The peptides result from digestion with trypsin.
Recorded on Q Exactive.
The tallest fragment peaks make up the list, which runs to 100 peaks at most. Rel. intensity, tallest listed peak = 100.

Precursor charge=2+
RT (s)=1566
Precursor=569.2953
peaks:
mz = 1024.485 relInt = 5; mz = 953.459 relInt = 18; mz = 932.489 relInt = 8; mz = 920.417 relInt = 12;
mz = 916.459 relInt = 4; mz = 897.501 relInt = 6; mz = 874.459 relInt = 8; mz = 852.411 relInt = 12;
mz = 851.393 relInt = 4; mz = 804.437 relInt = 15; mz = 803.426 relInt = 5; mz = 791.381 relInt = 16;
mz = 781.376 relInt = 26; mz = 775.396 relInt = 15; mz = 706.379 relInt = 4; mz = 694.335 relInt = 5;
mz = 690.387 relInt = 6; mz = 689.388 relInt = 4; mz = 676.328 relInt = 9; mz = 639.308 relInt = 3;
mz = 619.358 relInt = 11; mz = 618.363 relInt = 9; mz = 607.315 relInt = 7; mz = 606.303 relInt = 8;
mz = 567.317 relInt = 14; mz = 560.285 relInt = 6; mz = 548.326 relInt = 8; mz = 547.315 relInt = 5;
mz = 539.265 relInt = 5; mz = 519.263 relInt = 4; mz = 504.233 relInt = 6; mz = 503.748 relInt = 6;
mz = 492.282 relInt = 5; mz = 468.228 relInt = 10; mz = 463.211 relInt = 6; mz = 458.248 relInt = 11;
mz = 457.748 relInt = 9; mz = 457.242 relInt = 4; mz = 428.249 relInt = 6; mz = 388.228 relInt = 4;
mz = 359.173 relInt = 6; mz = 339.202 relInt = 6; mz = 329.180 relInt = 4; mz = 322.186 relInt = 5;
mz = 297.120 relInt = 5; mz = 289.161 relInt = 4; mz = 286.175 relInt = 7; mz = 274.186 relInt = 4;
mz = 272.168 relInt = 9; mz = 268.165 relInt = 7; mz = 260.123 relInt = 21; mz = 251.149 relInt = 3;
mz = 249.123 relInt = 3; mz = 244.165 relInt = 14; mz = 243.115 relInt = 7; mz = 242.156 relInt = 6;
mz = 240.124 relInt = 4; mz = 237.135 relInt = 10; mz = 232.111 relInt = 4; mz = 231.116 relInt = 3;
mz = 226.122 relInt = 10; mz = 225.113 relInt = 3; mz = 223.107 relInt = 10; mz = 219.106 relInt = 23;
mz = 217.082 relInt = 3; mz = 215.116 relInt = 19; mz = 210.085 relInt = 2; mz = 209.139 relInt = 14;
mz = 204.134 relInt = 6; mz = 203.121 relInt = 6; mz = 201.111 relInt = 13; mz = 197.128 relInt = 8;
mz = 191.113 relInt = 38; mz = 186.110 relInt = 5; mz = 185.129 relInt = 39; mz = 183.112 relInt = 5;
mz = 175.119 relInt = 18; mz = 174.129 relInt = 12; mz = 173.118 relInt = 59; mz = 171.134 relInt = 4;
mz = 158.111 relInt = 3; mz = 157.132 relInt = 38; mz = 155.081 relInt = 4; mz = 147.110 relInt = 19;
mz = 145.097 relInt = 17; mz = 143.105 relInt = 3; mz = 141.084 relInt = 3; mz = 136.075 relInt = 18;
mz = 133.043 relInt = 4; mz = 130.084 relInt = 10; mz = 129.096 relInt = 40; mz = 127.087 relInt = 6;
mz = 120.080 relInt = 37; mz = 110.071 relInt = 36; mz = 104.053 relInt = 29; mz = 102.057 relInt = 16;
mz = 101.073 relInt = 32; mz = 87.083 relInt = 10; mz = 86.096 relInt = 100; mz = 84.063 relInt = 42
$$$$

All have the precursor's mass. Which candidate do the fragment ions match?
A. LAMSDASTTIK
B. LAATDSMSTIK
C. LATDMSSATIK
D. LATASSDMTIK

LATASSDMTIK, labeled D.

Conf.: 0.99
What each peak is:
147.110  y(1)
492.282  y(4)
607.315  y(5)
694.335  y(6)
781.376  y(7)
852.411  y(8)
953.459  y(9)
1024.485  y(10)
185.129  b(2)
286.175  b(3)
130.084  y(1)-NH3
676.328  y(6)-H2O
468.228  y(9)-H2O++
503.748  y(10)-H2O++
504.233  y(10)-NH3++
268.165  b(3)-H2O
339.202  b(4)-H2O
157.132  a(2)
560.285  prec-H2O++
260.123  int(TAS)
86.096  imm(L/I)
104.053  imm(M)
Likely also present: AFEGQSMVNR, charge 2, m/z 569.77; its peaks: y(1) 175.119, y(2) 289.161, y(3) 388.228, y(5) 606.303, y(7) 791.381, y(8) 920.417